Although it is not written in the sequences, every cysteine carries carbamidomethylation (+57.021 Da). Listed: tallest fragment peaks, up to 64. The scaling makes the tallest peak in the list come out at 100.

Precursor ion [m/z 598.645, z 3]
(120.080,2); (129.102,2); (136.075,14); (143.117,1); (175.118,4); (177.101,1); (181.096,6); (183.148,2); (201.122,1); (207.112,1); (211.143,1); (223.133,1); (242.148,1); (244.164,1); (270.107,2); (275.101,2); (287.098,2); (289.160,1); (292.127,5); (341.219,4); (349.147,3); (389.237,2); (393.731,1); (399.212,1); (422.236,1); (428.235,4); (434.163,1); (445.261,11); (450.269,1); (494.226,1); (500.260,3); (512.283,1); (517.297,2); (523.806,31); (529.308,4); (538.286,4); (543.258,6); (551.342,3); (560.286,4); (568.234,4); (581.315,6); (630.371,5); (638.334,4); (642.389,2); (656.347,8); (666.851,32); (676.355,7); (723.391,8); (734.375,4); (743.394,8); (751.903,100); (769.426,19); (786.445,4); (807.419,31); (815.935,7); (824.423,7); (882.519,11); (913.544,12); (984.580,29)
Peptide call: YQGLGNDFILIDNRR (secure)
Modified residues: none
Backbone bonds with an ion: 12 of 14
Source protein: diaminopimelate epimerase (PPAR00522_LOCUS17895, A0A7S0VFM3)
Location: 33-47
Observed mass: 1792.913 Da
Annotated peaks:
(120.080,2) = Imm-F; (129.102,2) = none; (136.075,14) = Imm-Y; (143.117,1) = none; (175.118,4) = y1; (177.101,1) = none; (181.096,6) = none; (183.148,2) = none; (201.122,1) = none; (207.112,1) = none; (211.143,1) = none; (223.133,1) = y3++; (242.148,1) = none; (244.164,1) = none; (270.107,2) = none; (275.101,2) = b2-NH3; (287.098,2) = GND internal; (289.160,1) = none; (292.127,5) = b2; (341.219,4) = none; (349.147,3) = b3; (389.237,2) = none; (393.731,1) = y6++; (399.212,1) = none; (422.236,1) = none; (428.235,4) = y3-NH3; (434.163,1) = GNDF internal; (445.261,11) = y3; (450.269,1) = y7++; (494.226,1) = none; (500.260,3) = none; (512.283,1) = none; (517.297,2) = none; (523.806,31) = y8++; (529.308,4) = none; (538.286,4) = none; (543.258,6) = y4-NH3; (551.342,3) = none; (560.286,4) = y4; (568.234,4) = none; (581.315,6) = y9++; (630.371,5) = none; (638.334,4) = y10++; (642.389,2) = none; (656.347,8) = y5-NH3; (666.851,32) = y11++; (676.355,7) = none; (723.391,8) = y12++; (734.375,4) = none; (743.394,8) = y13-NH3++; (751.903,100) = y13++; (769.426,19) = y6-NH3; (786.445,4) = y6; (807.419,31) = y14-NH3++; (815.935,7) = y14++; (824.423,7) = none; (882.519,11) = y7-NH3; (913.544,12) = none; (984.580,29) = none

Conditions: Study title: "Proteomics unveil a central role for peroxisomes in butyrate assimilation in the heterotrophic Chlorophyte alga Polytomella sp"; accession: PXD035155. Taxonomy: Polytomella sp. SAG 198.80. Sample details: strain: SAG 198.80; material: cells; medium: HAP medium with acetate (1 gC/L); time: exponential growth phase. Digestion: trypsin. Spectra from Q Exactive HF.